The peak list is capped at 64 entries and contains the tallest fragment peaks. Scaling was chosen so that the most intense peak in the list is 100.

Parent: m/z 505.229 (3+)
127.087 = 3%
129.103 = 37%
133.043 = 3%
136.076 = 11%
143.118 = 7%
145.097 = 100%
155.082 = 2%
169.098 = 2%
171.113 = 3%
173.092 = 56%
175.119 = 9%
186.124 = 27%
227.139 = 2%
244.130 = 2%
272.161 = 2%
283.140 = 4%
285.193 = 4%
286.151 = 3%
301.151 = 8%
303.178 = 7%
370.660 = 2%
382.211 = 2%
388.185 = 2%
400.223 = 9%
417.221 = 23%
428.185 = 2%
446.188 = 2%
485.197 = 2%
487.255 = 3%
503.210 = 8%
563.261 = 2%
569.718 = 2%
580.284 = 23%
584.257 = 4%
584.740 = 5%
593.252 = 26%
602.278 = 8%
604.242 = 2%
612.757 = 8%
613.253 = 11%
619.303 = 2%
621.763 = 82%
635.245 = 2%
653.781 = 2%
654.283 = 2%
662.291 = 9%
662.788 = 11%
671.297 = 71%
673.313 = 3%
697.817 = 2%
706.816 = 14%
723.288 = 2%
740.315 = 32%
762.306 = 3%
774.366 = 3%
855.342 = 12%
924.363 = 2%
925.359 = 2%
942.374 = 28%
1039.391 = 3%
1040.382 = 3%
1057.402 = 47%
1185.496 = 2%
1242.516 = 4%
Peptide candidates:
  TAVGKDSDC[+57.0215]YNQR (0.99)
Modified residues: carbamidomethylation on C9 | Chemical formula: C60H96N20O24S | Share of listed intensity explained: 87% | Measured neutral mass: 1512.665 Da | Residues the ladder does not order: none
Fragment matches:
y1: 175.119
y2: 303.178
y3: 417.221
y4: 580.284
y5: 740.315
y5++: 370.660
y6: 855.342
y7: 942.374
y8: 1057.402
y9: 1185.496
y9++: 593.252
y10: 1242.516
y10++: 621.763
y11++: 671.297
y12++: 706.816
b2: 173.092
b3: 272.161
b8: 774.366
y2-NH3: 286.151
y4-NH3: 563.261
y5-NH3: 723.288
y7-H2O: 924.363
y8-H2O: 1039.391
y8-NH3: 1040.382
y9-NH3++: 584.740
y10-H2O++: 612.757
y10-NH3++: 613.253
y11-H2O++: 662.291
y11-NH3++: 662.788
b2-H2O: 155.082
a2: 145.097
internal AV-CO: 143.118
internal AV: 171.113
internal GK: 186.124
internal KD: 244.130
internal VGK: 285.193
internal GKD: 301.151
internal GKDS: 388.185
internal KDSD: 446.188
immonium C(cam): 133.043
immonium Y: 136.076
y7-H2O isotope: 925.359

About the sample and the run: Sample conditions: run type: standard. Fragmentation | HCD. The sample consists of synthetic peptides.